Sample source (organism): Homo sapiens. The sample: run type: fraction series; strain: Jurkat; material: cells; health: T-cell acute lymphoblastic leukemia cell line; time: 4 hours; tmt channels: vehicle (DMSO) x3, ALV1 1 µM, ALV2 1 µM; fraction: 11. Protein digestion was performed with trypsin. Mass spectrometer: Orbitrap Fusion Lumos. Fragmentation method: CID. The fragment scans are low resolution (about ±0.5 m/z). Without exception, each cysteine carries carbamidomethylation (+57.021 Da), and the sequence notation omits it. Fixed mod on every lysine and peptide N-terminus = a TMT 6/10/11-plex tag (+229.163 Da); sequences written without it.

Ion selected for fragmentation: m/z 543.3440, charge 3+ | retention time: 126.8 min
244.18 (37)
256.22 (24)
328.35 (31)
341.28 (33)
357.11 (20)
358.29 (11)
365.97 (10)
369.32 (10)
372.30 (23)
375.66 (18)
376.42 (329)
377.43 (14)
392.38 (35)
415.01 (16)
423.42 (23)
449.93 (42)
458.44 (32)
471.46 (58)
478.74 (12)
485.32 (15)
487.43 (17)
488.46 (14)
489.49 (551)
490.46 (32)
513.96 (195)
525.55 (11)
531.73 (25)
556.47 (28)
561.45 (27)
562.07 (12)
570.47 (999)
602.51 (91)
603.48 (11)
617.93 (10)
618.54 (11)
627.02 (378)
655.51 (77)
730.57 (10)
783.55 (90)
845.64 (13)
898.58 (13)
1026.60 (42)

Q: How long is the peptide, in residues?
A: It has 10 residues.

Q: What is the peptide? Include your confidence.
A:
- QIALQDQLLK	confident, 99%

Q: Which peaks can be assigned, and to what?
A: 328.35 [b4^2], 376.42 [y1], 377.43 [y1 iso1], 392.38 [b5^2], 423.42 [y5^2], 449.93 [b6^2], 489.49 [y2], 490.46 [y2 iso1], 513.96 [b7^2], 561.45 [b8-H2O^2], 570.47 [b8^2], 602.51 [y3], 603.48 [y3 iso1], 627.02 [b9^2], 655.51 [b4], 783.55 [b5], 845.64 [y5], 898.58 [b6], 1026.60 [b7]

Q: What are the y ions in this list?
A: y1, y2, y3 and y5.